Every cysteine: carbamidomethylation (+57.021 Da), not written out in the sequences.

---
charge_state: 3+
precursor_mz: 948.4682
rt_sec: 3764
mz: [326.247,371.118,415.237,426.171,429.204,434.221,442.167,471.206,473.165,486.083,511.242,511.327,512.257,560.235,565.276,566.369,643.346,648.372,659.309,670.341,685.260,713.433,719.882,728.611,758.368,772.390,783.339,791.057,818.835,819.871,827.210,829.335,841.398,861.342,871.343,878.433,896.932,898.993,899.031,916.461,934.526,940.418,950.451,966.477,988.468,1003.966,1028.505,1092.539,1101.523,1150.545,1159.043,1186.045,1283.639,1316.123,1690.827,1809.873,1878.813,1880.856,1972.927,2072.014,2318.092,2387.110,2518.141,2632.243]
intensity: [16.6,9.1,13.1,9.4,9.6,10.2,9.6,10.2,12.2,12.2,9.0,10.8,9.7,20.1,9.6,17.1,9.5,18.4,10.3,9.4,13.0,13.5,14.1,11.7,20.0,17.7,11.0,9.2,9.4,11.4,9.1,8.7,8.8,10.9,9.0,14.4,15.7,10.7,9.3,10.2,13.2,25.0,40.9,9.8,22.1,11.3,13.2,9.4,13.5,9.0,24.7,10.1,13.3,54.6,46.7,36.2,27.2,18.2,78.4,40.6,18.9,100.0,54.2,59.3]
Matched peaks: 648.372 = y6+; 670.341 = y11++; 719.882 = y12++ +V; 841.398 = y14++ +EN; 1809.873 = y15+ +Q; 1972.927 = y16+ +Y; 2072.014 = y17+ +V; 2387.110 = y20+ +ADE; 2518.141 = y21+ +M; 1316.123 = y22++ +L; 326.247 = b3+ +IVL; 643.346 = b6+ +MAD; 772.390 = b7+ +E; 896.932 = y15-NH3++; 415.237 = internal-VLMA
Candidate: IVLMADEVYQENVYQDERPFVSAK
Confidence: 90%
PTMs: none
Formula: C127H195N31O41S
Error: -0.7 ppm
Backbone bonds with an ion: 11 of 23
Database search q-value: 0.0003
Residues the ladder does not order: I1-V2, A5-D6, E11-N12, Y14-R18, P19-K24

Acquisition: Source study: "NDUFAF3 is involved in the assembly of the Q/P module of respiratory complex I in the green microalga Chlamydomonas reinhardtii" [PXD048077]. The specimen is from Chlamydomonas reinhardtii. Sample conditions: material: purified mitochondria; extract: immunoprecipitation eluate. The protease used was trypsin. Mass spectrometer: Q Exactive.